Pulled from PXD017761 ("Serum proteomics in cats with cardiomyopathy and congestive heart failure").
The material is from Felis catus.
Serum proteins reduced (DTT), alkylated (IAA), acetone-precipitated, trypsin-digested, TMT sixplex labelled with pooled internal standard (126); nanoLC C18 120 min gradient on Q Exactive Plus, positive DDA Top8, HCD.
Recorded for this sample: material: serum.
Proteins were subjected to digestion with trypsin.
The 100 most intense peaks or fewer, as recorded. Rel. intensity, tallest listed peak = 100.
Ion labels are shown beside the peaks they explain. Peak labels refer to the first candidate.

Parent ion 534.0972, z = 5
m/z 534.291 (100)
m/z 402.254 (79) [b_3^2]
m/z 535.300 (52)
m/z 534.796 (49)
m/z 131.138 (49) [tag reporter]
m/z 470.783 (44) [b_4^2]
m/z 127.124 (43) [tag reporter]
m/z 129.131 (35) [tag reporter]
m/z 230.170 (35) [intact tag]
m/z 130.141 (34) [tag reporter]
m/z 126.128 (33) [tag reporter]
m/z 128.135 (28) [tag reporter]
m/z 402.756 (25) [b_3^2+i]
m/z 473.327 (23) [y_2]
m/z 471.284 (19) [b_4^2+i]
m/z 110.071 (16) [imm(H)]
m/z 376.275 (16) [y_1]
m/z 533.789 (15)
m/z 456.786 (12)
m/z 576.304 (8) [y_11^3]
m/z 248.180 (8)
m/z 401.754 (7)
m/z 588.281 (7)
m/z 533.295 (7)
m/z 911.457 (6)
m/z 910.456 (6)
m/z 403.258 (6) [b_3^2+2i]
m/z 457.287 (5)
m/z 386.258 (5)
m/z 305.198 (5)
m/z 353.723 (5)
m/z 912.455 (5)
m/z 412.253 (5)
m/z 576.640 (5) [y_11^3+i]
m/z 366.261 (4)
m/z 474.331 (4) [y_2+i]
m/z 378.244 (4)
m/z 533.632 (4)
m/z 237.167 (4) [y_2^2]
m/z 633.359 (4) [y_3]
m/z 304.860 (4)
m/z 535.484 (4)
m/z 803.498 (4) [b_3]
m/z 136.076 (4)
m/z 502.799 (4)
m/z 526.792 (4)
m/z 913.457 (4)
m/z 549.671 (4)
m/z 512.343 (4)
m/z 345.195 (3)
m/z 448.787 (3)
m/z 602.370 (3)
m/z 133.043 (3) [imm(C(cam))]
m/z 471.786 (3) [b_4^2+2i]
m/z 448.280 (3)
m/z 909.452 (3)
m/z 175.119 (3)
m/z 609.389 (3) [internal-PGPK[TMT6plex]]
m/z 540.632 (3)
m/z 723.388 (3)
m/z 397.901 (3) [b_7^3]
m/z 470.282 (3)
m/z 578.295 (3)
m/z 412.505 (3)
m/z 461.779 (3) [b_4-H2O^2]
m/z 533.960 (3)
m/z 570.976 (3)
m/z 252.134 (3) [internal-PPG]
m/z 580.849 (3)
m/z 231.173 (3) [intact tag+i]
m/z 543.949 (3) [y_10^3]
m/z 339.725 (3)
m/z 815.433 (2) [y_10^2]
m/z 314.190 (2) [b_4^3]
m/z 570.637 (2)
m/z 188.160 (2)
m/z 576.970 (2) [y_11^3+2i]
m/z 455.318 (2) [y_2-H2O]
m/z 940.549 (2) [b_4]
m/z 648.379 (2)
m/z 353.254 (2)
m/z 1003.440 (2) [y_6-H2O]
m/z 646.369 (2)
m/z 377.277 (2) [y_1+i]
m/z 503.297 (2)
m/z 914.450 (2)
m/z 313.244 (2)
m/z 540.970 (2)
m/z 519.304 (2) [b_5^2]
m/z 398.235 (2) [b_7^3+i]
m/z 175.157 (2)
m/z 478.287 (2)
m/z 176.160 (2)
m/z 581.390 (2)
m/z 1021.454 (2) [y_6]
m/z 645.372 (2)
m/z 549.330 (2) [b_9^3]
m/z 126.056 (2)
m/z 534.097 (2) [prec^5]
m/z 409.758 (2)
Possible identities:
  [TMT6plex]-K[TMT6plex]TDHPPGPK[TMT6plex]P[Oxidation]C[Carbamidomethyl]DC[Carbamidomethyl]PK[TMT6plex] [90%]
Mods: a TMT 6/10/11-plex tag on the N-terminus, a TMT 6/10/11-plex tag on K1, a TMT 6/10/11-plex tag on K9, oxidation on P10, carbamidomethylation on C11, carbamidomethylation on C13 and a TMT 6/10/11-plex tag on K15 | Chemical formula: C105[13C]16H196N26[15N]4O32S2 | Precursor mass error: +0.2 ppm | Intensity explained: 57% | Measured neutral mass: 2665.450 Da | Order taken from the database: K1-D3, P6-G7, P8-K9, P10-D12